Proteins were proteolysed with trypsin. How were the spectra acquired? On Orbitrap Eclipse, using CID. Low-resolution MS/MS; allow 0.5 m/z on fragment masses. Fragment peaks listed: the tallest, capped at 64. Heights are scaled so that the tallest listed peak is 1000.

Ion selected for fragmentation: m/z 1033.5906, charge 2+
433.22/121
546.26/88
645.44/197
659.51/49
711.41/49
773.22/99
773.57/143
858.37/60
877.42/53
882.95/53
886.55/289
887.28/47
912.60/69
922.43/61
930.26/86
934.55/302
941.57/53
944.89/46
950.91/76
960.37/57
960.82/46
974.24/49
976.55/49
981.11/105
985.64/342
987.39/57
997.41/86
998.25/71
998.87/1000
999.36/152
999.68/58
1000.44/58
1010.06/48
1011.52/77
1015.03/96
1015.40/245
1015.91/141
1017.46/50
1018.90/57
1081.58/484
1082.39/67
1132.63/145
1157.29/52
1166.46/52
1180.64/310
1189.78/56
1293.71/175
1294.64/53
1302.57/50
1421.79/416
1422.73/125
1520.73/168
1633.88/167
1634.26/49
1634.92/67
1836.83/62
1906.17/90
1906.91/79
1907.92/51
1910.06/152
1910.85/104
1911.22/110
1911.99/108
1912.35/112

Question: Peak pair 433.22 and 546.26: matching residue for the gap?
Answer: They sit 113.04 apart, and that matches leucine or isoleucine (L/I) (residue mass 113.08).

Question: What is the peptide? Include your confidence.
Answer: [+304.2071]-QLVQLVFGSMAAQTLR
Estimated confidence: confident, 99%

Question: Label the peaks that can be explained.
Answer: [(433.22, "b1"), (546.26, "b2"), (645.44, "b3"), (659.51, "y6"), (711.41, "y13++"), (773.57, "b4"), (877.42, "y8"), (886.55, "b5"), (934.55, "y9"), (985.64, "b6"), (1081.58, "y10"), (1082.39, "y10 13C"), (1132.63, "b7"), (1180.64, "y11"), (1189.78, "b8"), (1293.71, "y12"), (1294.64, "y12 13C"), (1421.79, "y13"), (1422.73, "y13 13C"), (1520.73, "y14"), (1633.88, "y15")]

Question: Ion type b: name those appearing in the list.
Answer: b1, b2, b3, b4, b5, b6, b7 and b8.